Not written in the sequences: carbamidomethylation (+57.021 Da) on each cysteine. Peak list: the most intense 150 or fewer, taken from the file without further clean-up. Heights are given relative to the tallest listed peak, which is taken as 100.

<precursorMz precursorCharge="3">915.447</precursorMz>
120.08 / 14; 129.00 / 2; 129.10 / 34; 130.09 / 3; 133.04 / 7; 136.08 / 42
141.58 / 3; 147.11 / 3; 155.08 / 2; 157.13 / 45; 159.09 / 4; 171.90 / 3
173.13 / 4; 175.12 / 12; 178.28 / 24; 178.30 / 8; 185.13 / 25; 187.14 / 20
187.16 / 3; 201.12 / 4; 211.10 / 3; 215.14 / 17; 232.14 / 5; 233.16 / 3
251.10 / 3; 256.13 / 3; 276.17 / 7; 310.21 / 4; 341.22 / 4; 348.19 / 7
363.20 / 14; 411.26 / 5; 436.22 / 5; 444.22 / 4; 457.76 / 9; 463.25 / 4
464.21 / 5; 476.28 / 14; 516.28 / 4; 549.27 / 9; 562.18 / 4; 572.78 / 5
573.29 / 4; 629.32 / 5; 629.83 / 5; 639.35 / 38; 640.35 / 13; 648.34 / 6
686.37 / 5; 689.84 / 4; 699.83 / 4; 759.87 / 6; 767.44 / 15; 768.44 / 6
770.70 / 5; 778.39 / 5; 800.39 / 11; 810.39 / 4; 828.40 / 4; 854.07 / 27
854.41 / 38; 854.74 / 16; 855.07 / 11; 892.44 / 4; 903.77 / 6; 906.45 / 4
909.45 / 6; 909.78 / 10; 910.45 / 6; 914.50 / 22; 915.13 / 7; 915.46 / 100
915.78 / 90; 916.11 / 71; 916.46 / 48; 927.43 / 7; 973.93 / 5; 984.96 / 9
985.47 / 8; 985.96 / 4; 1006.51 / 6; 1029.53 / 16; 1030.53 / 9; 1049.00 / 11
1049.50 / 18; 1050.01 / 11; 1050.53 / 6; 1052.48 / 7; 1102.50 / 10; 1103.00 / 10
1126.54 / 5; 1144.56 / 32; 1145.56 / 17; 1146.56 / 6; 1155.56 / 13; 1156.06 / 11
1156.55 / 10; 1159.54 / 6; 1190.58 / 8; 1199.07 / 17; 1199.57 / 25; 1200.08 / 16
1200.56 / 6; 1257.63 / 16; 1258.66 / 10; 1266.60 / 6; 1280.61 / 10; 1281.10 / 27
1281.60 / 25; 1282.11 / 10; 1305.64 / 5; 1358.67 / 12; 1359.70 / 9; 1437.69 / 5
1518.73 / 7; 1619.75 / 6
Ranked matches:
1) AIYSGGVKDFSTCTLDDFKYLSTR 0.99
Mods: only the fixed ones
Chemical formula: C122H186N30O40S
Theoretical neutral mass: 2743.3163 Da
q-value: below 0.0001
Protein: Disintegrin and metalloproteinase domain-containing protein 5 (Adam5, Q3TTE0)
Protein positions: 345-368
Precursor neutral mass: 2743.319 Da
Interpreted peaks: 175.12 y1 | 276.17 y2 | 363.20 y3 | 476.28 y4 | 639.35 y5 | 767.44 y6 | 457.76 y7++ | 1029.53 y8 | 1144.56 y9 | 572.78 y9++ | 1257.63 y10 | 629.32 y10++ | 1358.67 y11 | 1518.73 y12 | 759.87 y12++ | 1619.75 y13 | 810.39 y13++ | 927.43 y15++ | 984.96 y16++ | 1049.00 y17++ | 1155.56 y20++ | 1199.07 y21++ | 1280.61 y22++ | 854.07 y22+++ | 185.13 b2 | 348.19 b3 | 549.27 b6 | 648.34 b7 | 1126.54 y9-H2O | 1190.58 y21-NH3++ | 157.13 a2 | 909.45 parent-H2O+++ | 173.13 internal LS-CO | 187.14 internal TL-CO | 201.12 internal LS | 215.14 internal TL | 251.10 internal YS | 120.08 F immonium | 133.04 C(cam) immonium | 136.08 Y immonium | 573.29 y9++ isotope | 640.35 y5 isotope | 768.44 y6 isotope | 854.41 y22+++ isotope | 909.78 parent-H2O+++ isotope | 1030.53 y8 isotope | 1049.50 y17++ isotope | 1050.01 y17++ 2nd isotope | 1145.56 y9 isotope | 1146.56 y9 2nd isotope | 1156.06 y20++ isotope | 1156.55 y20++ 2nd isotope | 1199.57 y21++ isotope | 1200.08 y21++ 2nd isotope

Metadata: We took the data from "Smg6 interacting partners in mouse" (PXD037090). The biological material was derived from Mus musculus. Sample details: material: chromatoid body from testis; genotype: control (Smg6 floxed, Ngn3-Cre negative); extract: DDX4 immunoprecipitation (chromatoid body isolation). The peptides result from digestion with trypsin. The mass spectrometer used was LTQ Orbitrap Elite, with HCD as the fragmentation method.